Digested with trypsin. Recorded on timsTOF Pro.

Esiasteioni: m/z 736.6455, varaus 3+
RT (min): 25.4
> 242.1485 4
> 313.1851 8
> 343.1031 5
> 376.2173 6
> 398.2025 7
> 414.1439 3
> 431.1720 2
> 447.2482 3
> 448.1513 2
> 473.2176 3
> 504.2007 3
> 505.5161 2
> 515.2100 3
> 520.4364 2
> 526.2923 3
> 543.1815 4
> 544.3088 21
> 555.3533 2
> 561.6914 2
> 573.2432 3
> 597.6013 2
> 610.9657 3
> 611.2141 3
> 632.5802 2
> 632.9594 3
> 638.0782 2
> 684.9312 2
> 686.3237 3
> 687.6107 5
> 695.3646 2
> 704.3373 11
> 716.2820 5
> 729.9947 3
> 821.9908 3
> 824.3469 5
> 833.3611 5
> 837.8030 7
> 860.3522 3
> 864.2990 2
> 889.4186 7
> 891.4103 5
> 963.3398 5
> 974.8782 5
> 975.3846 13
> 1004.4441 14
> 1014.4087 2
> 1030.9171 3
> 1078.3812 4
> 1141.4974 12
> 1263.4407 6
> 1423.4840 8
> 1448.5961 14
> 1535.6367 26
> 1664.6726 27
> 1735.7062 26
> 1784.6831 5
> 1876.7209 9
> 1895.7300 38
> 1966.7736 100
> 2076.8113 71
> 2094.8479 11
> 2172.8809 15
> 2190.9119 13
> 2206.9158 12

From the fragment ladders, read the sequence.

The neutral mass is 2206.915 Da for the 3+ precursor at m/z 736.6455.

y ladder, read from the C-terminal end, beginning with water plus a proton (19.018):
y ion 376.2173: +357.1995 = a stretch of undetermined residues
y ion 447.2482: +71.0309 = A
y ion 544.3088: +97.0606 = P
y ion 704.3373: +160.0285 = C(+57.02)
y ion 889.4186: +185.0813 = possibly A + N, or G + Q (order not shown)
y ion 1004.4441: +115.0255 = D
y ion 1141.4974: +137.0533 = H
y ion 1448.5961: +307.0987 = possibly C(+57.02) + F (order not shown)
y ion 1535.6367: +87.0406 = S
y ion 1664.6726: +129.0359 = E
y ion 1735.7062: +71.0336 = A
y ion 1895.7300: +160.0238 = C(+57.02)
y ion 1966.7736: +71.0436 = A
y ion 2094.8479: +128.0743 = Q
Subtracting the last y ion from MH+: 113.07 = L/I

b ladder (N-terminus first), start = proton (1.007):
b2 242.1485: +241.1412 = possibly L/I + Q (order not shown)
b3 313.1851: +71.0366 = A
b4 473.2176: +160.0325 = C(+57.02)

Reading, N- to C-terminus: LQAC(cam)AES[gap 307.0987]HD[gap 185.0813]C(cam)PA[gap 357.1995] (unresolved stretches are given as masses). L stands for leucine or isoleucine, which have the same mass.

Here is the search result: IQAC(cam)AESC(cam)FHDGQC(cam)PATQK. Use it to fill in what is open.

C(cam)F accounts for the 307.0987 gap (calc. 307.099).
GQ accounts for the 185.0813 gap (calc. 185.080).
TQK accounts for the 357.1995 gap (calc. 357.201).
The peptide's calculated mass is 2206.919 Da.

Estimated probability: 0.99
Peak assignments: b2 at 242.1485; b3 at 313.1851; y3 at 376.2173; int. PATQ at 398.2025; int. QAC(cam)A at 431.1720; y4 at 447.2482; int. C(cam)AES at 448.1513; b4 at 473.2176; y5-H2O at 526.2923; y5 at 544.3088; y16(3+) at 632.5802; y6-H2O at 686.3237; y6 at 704.3373; y12-NH3(2+) at 716.2820; y8 at 889.4186; y17-H2O(2+) at 974.8782; y17-NH3(2+) at 975.3846; y9 at 1004.4441; y10 at 1141.4974; y12 at 1448.5961; y13 at 1535.6367; y14 at 1664.6726; y15 at 1735.7062; y16 at 1895.7300; y17 at 1966.7736; y18-H2O at 2076.8113; y18 at 2094.8479